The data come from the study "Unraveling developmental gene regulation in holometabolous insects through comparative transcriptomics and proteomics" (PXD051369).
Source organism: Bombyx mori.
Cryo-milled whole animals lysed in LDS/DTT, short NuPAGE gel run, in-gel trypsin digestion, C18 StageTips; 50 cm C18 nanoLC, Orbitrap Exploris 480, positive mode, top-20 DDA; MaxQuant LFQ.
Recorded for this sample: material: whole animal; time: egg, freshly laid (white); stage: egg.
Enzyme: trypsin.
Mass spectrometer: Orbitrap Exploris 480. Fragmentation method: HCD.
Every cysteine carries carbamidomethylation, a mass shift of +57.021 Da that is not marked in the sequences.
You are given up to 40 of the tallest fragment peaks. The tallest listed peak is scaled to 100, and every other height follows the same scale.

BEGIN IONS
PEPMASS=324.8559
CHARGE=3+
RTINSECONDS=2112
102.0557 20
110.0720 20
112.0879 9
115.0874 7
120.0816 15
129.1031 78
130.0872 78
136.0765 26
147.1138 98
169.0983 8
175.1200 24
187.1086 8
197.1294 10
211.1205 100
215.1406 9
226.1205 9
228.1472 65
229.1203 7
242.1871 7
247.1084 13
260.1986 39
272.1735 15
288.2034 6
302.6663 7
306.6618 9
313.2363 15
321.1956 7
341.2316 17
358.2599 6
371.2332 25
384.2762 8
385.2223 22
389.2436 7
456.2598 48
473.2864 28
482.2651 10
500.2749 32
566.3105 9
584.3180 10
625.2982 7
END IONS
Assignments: 147.1138 is y1 +K, 260.1986 is y2 +L, 389.2436 is y3 +E, 228.1472 is b2 +AR, 341.2316 is b3 +L, 456.2598 is b4 +D, 584.3180 is b5 +Q, 129.1031 is y1-H2O, 130.0872 is y1-NH3, 242.1871 is y2-H2O, 371.2332 is y3-H2O, 500.2749 is y4-NH3, 211.1205 is b2-NH3, 566.3105 is b5-H2O, 313.2363 is a3, 229.1203 is internal-LD, 385.2223 is internal-RLD, 102.0557 is imm E, 112.0879 is imm R-NH3
Leading candidate: ARLDQELK
Confidence: very high
Not ruled out: none close
Modified residues: none; Calculated monoisotopic mass: 971.5400 Da; Precursor mass error: +6.0 ppm; Intensity explained: 73%; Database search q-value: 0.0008; Order taken from the database: A1-R2